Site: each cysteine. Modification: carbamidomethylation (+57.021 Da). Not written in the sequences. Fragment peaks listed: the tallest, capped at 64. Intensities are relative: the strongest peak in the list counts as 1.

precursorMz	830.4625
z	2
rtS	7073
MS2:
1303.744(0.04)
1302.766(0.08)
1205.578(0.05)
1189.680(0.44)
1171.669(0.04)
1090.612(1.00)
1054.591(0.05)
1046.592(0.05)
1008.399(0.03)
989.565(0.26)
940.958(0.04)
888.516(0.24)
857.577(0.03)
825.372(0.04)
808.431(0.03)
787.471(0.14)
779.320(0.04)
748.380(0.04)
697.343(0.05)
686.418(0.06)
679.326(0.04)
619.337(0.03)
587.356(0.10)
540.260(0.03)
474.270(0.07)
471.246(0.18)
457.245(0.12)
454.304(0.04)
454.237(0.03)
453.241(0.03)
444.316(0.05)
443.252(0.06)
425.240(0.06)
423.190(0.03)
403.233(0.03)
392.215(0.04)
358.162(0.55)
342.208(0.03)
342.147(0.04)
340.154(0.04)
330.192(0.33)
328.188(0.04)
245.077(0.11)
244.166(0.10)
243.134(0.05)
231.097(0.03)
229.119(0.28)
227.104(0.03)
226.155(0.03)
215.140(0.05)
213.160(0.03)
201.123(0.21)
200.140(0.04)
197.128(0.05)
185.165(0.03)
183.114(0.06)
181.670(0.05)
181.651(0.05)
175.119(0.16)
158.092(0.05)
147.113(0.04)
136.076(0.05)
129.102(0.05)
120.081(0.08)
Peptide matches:
1. LDELVTTTTVLALDR	high
Mods: none | Chemical formula: C72H126N18O26 | Theoretical neutral mass: 1658.9091 Da | Precursor error: +0.8 ppm | Bond coverage: 12 of 14 | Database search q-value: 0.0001 | Organism: Mycobacterium tuberculosis | Observed mass: 1658.910 Da | Residues whose order the peaks leave open: L1-D2, L13-D14
Marked peaks:
y1: 175.119
y3: 403.233
y4: 474.270
y5: 587.356
y6: 686.418
y7: 787.471
y8: 888.516
y9: 989.565
y10: 1090.612
y11: 1189.680
y12: 1302.766
b2: 229.119
b3: 358.162
b4: 471.246
y1-NH3: 158.092
y4-NH3: 457.245
y11-H2O: 1171.669
b3-H2O: 340.154
a2: 201.123
a4: 443.252
int. LV-CO: 185.165
int. LV: 213.160
int. EL-CO: 215.140
int. EL: 243.134
int. DE: 245.077

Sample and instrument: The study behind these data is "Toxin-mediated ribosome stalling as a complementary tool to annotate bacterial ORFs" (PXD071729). Sample origin: Mycobacterium tuberculosis H37Rv. Proteolysis: trypsin. The instrument used was Orbitrap Eclipse.